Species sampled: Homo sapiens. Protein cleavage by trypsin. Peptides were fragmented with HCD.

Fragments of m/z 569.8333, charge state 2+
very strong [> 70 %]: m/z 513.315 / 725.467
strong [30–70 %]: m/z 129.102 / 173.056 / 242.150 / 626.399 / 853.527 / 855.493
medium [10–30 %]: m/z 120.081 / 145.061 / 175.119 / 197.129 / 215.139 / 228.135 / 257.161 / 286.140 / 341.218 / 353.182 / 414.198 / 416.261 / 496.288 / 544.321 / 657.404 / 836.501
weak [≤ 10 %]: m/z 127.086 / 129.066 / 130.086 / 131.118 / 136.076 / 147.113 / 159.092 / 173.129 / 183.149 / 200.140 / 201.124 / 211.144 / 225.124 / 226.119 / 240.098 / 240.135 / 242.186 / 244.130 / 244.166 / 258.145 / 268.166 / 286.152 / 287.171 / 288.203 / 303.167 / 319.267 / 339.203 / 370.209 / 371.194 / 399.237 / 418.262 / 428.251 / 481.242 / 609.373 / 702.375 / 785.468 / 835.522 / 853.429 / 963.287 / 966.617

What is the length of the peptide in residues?
Number of residues: 9.

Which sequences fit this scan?
  [+43.0058]-EIQVIPLQR 0.95

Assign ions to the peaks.
  175.119 y1
  416.261 y3
  513.315 y4
  257.161 y4++
  626.399 y5
  725.467 y6
  853.527 y7
  966.617 y8
  173.056 b1
  286.140 b2
  414.198 b3
  286.152 y2-NH3
  399.237 y3-NH3
  496.288 y4-NH3
  609.373 y5-NH3
  145.061 a1
  258.145 a2
  183.149 IP-CO internal
  200.140 QV-CO internal
  211.144 IP internal
  228.135 QV internal
  242.150 IQ internal
  339.203 PLQ internal
  341.218 IQV internal